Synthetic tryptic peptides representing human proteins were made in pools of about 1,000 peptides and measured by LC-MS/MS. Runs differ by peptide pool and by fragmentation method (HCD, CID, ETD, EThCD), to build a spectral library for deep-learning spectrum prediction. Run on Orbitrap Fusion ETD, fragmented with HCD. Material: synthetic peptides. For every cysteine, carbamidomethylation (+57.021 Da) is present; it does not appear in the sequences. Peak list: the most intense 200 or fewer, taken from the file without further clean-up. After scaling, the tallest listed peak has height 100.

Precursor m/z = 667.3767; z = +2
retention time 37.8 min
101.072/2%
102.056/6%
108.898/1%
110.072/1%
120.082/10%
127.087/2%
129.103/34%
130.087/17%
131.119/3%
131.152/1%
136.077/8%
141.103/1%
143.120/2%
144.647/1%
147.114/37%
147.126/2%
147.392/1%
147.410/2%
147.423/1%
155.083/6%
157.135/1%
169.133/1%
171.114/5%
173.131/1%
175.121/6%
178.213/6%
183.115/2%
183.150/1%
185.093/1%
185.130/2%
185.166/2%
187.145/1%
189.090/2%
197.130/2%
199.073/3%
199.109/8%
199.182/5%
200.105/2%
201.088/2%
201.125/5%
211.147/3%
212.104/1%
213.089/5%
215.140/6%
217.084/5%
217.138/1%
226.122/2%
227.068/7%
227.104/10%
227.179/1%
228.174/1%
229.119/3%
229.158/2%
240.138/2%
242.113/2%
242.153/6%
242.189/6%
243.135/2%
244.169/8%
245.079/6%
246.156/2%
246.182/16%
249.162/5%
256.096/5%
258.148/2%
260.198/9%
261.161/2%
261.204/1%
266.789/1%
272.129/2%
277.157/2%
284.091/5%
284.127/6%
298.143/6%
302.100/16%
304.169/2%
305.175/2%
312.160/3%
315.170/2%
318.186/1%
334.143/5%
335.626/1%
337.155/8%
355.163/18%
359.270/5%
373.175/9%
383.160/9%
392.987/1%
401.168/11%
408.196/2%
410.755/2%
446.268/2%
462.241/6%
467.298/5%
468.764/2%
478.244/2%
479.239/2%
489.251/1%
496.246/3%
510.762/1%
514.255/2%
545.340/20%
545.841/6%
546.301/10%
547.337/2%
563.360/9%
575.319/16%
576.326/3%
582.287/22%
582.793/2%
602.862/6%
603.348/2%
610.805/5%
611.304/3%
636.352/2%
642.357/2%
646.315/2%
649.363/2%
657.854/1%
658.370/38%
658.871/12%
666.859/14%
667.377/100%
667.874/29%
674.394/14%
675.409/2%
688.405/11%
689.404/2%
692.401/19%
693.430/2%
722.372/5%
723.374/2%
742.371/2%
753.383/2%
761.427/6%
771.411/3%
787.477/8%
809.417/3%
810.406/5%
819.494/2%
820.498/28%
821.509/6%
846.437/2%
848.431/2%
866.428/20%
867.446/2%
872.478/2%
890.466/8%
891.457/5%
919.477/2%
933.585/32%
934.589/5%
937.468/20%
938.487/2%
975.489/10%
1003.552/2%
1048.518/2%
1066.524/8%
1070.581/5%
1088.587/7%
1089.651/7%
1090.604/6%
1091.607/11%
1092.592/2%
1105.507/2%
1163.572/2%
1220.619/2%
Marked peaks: 147.114 y1, 246.182 y2, 359.270 y3, 563.360 y5, 692.401 y6, 820.498 y7, 410.755 y7++, 933.585 y8, 467.298 y8++, 1089.651 y10, 545.340 y10++, 602.862 y11++, 245.079 b2, 302.100 b3, 401.168 b4, 514.255 b5, 642.357 b6, 771.411 b7, 975.489 b9, 1088.587 b10, 129.103 y1-H2O, 130.087 y1-NH3, 228.174 y2-H2O, 229.158 y2-NH3, 674.394 y6-H2O, 227.068 b2-H2O, 284.091 b3-H2O, 383.160 b4-H2O, 496.246 b5-H2O, 753.383 b7-H2O, 810.406 b8-H2O, 479.239 b9-H2O++, 1070.581 b10-H2O, 102.056 a1, 217.084 a2, 373.175 a4, 658.370 prec-H2O++, 667.377 prec++, 240.138 int(KE-H2O), 242.189 int(LK), 258.148 int(KE), 261.161 int(FL), 272.129 int(DGV), 315.170 int(KEG), 318.186 int(GFL), 334.143 int(EGF), 462.241 int(KEGF), 120.082 immonium F, 545.841 y10++ iso1, 658.871 prec-H2O++ iso1, 667.874 prec++ iso1, 821.509 y7 iso1, 934.589 y8 iso1
Match: EDGVLKEGFLVK
Chance of being right: 99%
PTMs: none
Formula: C61H100N14O19
Monoisotopic mass: 1332.7289 Da
Error: +7.4 ppm
Bond coverage: 10 of 11
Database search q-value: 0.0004
Order not shown by the fragments: G8-F9